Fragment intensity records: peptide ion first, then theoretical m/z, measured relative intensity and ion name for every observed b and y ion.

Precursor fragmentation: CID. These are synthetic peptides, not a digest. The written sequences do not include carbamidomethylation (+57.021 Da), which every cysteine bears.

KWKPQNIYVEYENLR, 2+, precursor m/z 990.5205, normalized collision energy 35
BEGIN PEAKS
315.182   0.13 b2+
402.246   0.08 y3+
443.277   0.18 b3+
531.289   0.05 y4+
668.388   0.03 b5+
694.352   0.23 y5+
769.386   0.23 y12++
782.431   0.03 b6+
823.394   0.18 y6+
833.433   1.00 y13++
895.515   0.10 b7+
922.463   0.13 y7+
1058.578   0.03 b8+
1085.526   0.33 y8+
1157.647   0.05 b9+
1198.610   0.08 y9+
1286.689   0.08 b10+
1312.653   0.10 y10+
1537.765   0.79 y12+
END PEAKS

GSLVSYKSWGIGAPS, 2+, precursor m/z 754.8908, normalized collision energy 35
BEGIN PEAKS
274.140   0.02 y3+
331.161   0.06 y4+
357.213   0.02 b4+
444.245   0.07 y5+
501.267   0.07 y6+
589.814   0.04 b11++
607.309   0.04 b6+
618.325   0.01 b12++
626.322   0.03 y12++
653.843   0.11 b13++
682.864   0.03 y13++
687.346   0.07 y7+
702.370   0.12 b14++
726.380   0.67 y14++
735.404   0.03 b7+
774.378   0.05 y8+
822.436   0.06 b8+
902.473   0.08 y9+
1008.515   0.12 b9+
1065.536   0.20 y10+
1152.568   0.12 y11+
1178.620   0.36 b11+
1235.642   0.05 b12+
1251.637   0.04 y12+
1306.679   1.00 b13+
END PEAKS

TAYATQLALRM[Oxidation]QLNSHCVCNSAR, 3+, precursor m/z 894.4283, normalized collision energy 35
BEGIN PEAKS
407.193   0.05 b4+
447.231   0.05 y4+
502.213   0.14 y8++
545.306   0.05 b10++
545.729   0.14 y9++
602.751   0.10 y10++
607.262   0.19 y5+
618.824   0.19 b11++
636.299   0.10 b6+
659.293   0.19 y11++
682.853   0.10 b12++
706.330   0.29 y6+
723.322   0.10 y12++
739.395   0.10 b13++
749.383   0.14 b7+
796.417   0.10 b14++
820.420   0.19 b8+
839.933   0.14 b15++
866.361   1.00 y7+
874.891   0.48 y14++
931.433   0.24 y15++
933.504   0.10 b9+
966.951   0.29 y16++
988.477   0.19 b17++
1003.420   0.19 y8+
1023.493   0.48 y17++
1038.012   0.10 b18++
1087.522   0.38 y18++
1089.605   0.19 b10+
1090.452   0.33 y9+
1138.046   0.52 y19++
1173.565   0.43 y20++
1175.048   0.24 b20++
1204.495   0.33 y10+
1218.564   0.14 b21++
1236.641   0.10 b11+
1254.083   0.10 b22++
1255.096   0.24 y21++
1317.579   0.10 y11+
1364.699   0.05 b12+
1592.673   0.05 y13+
END PEAKS

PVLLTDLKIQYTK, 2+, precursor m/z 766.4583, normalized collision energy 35
BEGIN PEAKS
248.160   0.03 y2+
310.213   0.21 b3+
411.224   0.10 y3+
423.297   0.11 b4+
440.779   0.01 b8++
447.276   0.01 y7++
497.321   0.03 b9++
504.790   0.02 y8++
524.344   0.10 b5+
539.282   0.16 y4+
555.314   0.14 y9++
561.350   0.06 b10++
611.856   0.16 y10++
639.371   0.24 b6+
642.882   0.08 b11++
652.366   0.28 y5+
668.398   0.85 y11++
693.406   0.24 b12++
717.932   1.00 y12++
752.455   0.65 b7+
780.461   0.18 y6+
880.550   0.14 b8+
893.545   0.32 y7+
993.634   0.20 b9+
1008.572   0.33 y8+
1109.620   0.70 y9+
1121.693   0.16 b10+
1222.704   0.28 y10+
1284.756   0.13 b11+
1335.788   0.15 y11+
1385.804   0.13 b12+
END PEAKS

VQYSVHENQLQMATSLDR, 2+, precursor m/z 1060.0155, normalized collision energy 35
BEGIN PEAKS
391.198   0.01 b3+
403.230   0.02 y3+
490.262   0.09 y4+
543.254   0.02 b9++
577.298   0.02 b5+
591.310   0.11 y5+
662.347   0.23 y6+
714.357   0.14 b6+
764.864   0.01 b13++
771.870   0.21 y13++
793.387   0.29 y7+
815.388   0.06 b14++
821.404   0.06 y14++
843.400   0.30 b7+
858.904   0.02 b15++
864.920   0.26 y15++
921.446   0.31 y8+
946.452   0.50 y16++
957.442   0.14 b8+
1010.481   0.04 y17++
1034.530   0.26 y9+
1085.501   0.14 b9+
1162.589   0.16 y10+
1198.585   0.24 b10+
1276.631   0.56 y11+
1326.644   0.19 b11+
1405.674   0.72 y12+
1457.684   0.22 b12+
1528.721   0.19 b13+
1542.733   1.00 y13+
1629.769   0.11 b14+
1641.801   0.10 y14+
1728.833   0.03 y15+
1829.885   0.03 b16+
1891.897   0.10 y16+
1944.912   0.23 b17+
END PEAKS

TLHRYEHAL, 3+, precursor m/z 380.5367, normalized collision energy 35
BEGIN PEAKS
132.102   0.02 y1+
203.139   0.03 y2+
215.139   0.06 b2+
352.198   0.02 b3+
394.706   0.05 y6++
463.236   1.00 y7++
469.241   0.15 y4+
504.754   0.23 b8++
519.778   0.05 y8++
END PEAKS

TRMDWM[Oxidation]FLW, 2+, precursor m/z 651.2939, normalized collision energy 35
BEGIN PEAKS
205.097   0.20 y1+
252.615   0.02 b4++
258.156   0.02 b2+
318.181   0.10 y2+
419.173   0.01 b6++
465.250   0.10 y3+
492.707   0.21 b7++
504.223   0.08 b4+
549.249   0.89 b8++
600.770   0.02 y8++
612.285   0.07 y4+
690.303   0.07 b5+
798.364   0.02 y5+
837.338   0.19 b6+
984.407   0.25 b7+
1044.432   0.03 y7+
1097.491   1.00 b8+
END PEAKS

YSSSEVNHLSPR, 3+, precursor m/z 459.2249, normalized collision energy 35
BEGIN PEAKS
136.589   0.05 y2++
251.103   0.13 b2+
359.204   0.03 y3+
362.198   0.02 y6++
411.733   0.06 y7++
472.288   0.02 y4+
476.254   0.03 y8++
519.770   0.06 y9++
554.209   0.10 b5+
563.286   1.00 y10++
606.802   0.36 y11++
END PEAKS

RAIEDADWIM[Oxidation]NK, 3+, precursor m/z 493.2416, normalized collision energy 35
BEGIN PEAKS
147.113   0.08 y1+
228.146   0.04 b2+
261.156   0.23 y2+
328.672   0.27 b6++
341.230   0.12 b3+
354.181   0.62 y5++
386.185   0.23 b7++
408.191   0.85 y3+
411.694   0.35 y6++
447.213   0.31 y7++
470.272   0.38 b4+
479.225   0.81 b8++
504.726   0.12 y8++
521.275   1.00 y4+
535.767   0.50 b9++
585.299   0.27 b5+
609.285   0.27 b10++
656.336   0.31 b6+
661.308   0.65 y11++
666.306   0.08 b11++
707.354   0.35 y5+
771.363   0.62 b7+
822.381   0.15 y6+
957.442   0.19 b8+
END PEAKS

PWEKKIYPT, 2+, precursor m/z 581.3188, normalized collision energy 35
BEGIN PEAKS
217.118   0.59 y2+
284.139   0.35 b2+
380.182   0.26 y3+
413.182   0.19 b3+
473.263   0.13 b7++
493.266   0.03 y4+
521.790   0.65 b8++
532.792   0.38 y8++
541.277   0.13 b4+
621.361   0.12 y5+
669.372   0.10 b5+
749.456   0.28 y6+
782.456   0.27 b6+
878.498   0.50 y7+
945.519   1.00 b7+
1064.578   0.06 y8+
END PEAKS

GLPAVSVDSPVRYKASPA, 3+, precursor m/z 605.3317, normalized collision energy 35
BEGIN PEAKS
438.271   0.09 b5+
538.298   0.09 y10++
688.862   0.36 y13++
738.396   0.27 y14++
773.915   0.09 y15++
822.441   1.00 y16++
END PEAKS

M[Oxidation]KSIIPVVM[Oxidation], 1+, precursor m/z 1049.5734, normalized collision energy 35
BEGIN PEAKS
461.243   1.00 y4+
476.254   0.02 b4+
574.327   0.14 y5+
589.338   0.50 b5+
686.391   0.02 b6+
687.411   0.02 y6+
774.443   0.04 y7+
785.459   0.28 b7+
884.527   0.91 b8+
902.538   0.02 y8+
END PEAKS